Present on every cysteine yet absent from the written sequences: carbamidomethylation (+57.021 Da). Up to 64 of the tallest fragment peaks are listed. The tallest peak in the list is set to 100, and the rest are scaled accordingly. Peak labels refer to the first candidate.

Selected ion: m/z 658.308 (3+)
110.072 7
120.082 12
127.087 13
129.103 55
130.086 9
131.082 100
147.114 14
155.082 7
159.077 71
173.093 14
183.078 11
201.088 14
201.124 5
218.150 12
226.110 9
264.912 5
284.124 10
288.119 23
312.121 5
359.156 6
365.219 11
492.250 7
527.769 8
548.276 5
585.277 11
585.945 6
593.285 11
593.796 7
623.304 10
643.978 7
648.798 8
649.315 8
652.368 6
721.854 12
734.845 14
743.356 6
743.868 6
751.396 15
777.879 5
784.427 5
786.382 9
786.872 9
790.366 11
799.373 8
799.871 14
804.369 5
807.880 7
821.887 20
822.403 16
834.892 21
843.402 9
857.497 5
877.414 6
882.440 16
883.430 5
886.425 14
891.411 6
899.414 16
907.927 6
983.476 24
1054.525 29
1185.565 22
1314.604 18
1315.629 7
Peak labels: immonium F = 120.082, y1-H2O = 129.103, y1-NH3 = 130.086, a2 = 131.082, y1 = 147.114, internal-AT-H2O = 155.082, b2 = 159.077, internal-AT = 173.093, internal-AE-H2O = 183.078, internal-AE = 201.088, y2-NH3 = 201.124, y2 = 218.150, b3 = 288.119, b4 = 359.156, y3 = 365.219, y8²⁺ = 492.250, y9²⁺ = 527.769, y10²⁺ = 593.285, y5 = 623.304, y11-H2O²⁺ = 648.798, y12-NH3²⁺ = 734.845, y12²⁺ = 743.356, y6 = 751.396, y13-NH3²⁺ = 799.373, y13-NH3²⁺ iso1 = 799.871, y13²⁺ = 807.880, y14-NH3²⁺ = 834.892, y14²⁺ = 843.402, y7 = 882.440, y15-NH3²⁺ = 899.414, y15²⁺ = 907.927, y8 = 983.476, y9 = 1054.525, y10 = 1185.565, y11 = 1314.604
Best match: SAEAEK(carb)EMATMKEEFAK
Match confidence: strong, 90%
Close rivals: none close
Modifications: carbamylation on K6; Monoisotopic mass: 1971.8918 Da; Intensity explained: 73%; Backbone bonds with an ion: 14 of 16; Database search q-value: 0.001

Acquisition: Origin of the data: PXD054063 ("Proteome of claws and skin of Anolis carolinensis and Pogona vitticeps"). The study's record names Anolis carolinensis and Pogona vitticeps. The sample: material: back skin. The protease used was trypsin. Precursors were fragmented using HCD; instrument: Orbitrap Exploris 480.